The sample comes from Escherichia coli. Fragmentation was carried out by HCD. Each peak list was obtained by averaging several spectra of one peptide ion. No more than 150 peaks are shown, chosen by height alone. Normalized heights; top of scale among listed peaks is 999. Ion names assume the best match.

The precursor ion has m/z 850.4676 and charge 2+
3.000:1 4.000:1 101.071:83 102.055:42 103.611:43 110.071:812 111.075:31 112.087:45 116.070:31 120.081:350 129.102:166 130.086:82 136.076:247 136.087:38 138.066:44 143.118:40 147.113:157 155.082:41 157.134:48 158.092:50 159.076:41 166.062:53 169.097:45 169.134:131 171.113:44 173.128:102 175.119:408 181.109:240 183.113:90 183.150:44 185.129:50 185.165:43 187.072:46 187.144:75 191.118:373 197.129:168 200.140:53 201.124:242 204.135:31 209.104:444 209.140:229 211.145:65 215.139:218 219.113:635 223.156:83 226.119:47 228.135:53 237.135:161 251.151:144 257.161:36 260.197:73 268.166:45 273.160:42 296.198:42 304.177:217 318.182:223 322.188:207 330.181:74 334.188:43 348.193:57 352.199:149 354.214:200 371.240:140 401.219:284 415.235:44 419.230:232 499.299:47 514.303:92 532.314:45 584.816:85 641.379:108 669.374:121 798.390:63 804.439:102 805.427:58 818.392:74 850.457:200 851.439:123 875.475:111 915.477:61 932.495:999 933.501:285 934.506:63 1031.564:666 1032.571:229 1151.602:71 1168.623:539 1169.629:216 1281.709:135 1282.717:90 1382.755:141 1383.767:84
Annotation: 101.071 = imm(Q); 110.071 = imm(H); 111.075 = imm(H) isotope; 112.087 = imm(R-NH3); 120.081 = imm(F); 158.092 = y1-NH3; 159.076 = internal-GT; 169.134 = internal-PV-CO; 173.128 = internal-VT-CO; 175.119 = y1; 183.113 = internal-VT-H2O; 187.144 = internal-TL-CO; 191.118 = a2; 197.129 = internal-PV; 201.124 = internal-VT; 209.140 = internal-HV-CO; 215.139 = internal-TL; 219.113 = b2; 223.156 = internal-LH-CO; 226.119 = internal-QP; 228.135 = internal-VGA; 237.135 = internal-HV; 251.151 = internal-LH; 257.161 = y2-NH3; 318.182 = b3; 330.181 = internal-FVT-H2O; 334.188 = internal-TLH-H2O; 348.193 = internal-FVT; 352.199 = internal-TLH; 354.214 = y3-NH3; 371.240 = y3; 401.219 = b4-H2O; 419.230 = b4; 499.299 = y4; 514.303 = b5-H2O; 532.314 = b5; 584.816 = y11^2+; 641.379 = a6; 669.374 = b6; 804.439 = y7; 850.457 = prec^2+; 875.475 = y8; 915.477 = y9-NH3; 932.495 = y9; 933.501 = y9 isotope; 934.506 = y9 2nd isotope; 1031.564 = y10; 1032.571 = y10 isotope; 1151.602 = y11-NH3; 1168.623 = y11; 1169.629 = y11 isotope; 1281.709 = y12; 1282.717 = y12 isotope; 1382.755 = y13; 1383.767 = y13 isotope
Likeliest peptide: AFVTLHVGAGTFQPVR
Match confidence: confident
Modified residues: none
Formula: C79H122N22O20
Theoretical neutral mass: 1698.9206 Da
Intensity explained: 77%
Source protein: S-adenosylmethionine:tRNA ribosyltransferase-isomerase (queA, P0A7F9)
Residues the ladder does not order: A1-F2, G10-F12, P14-V15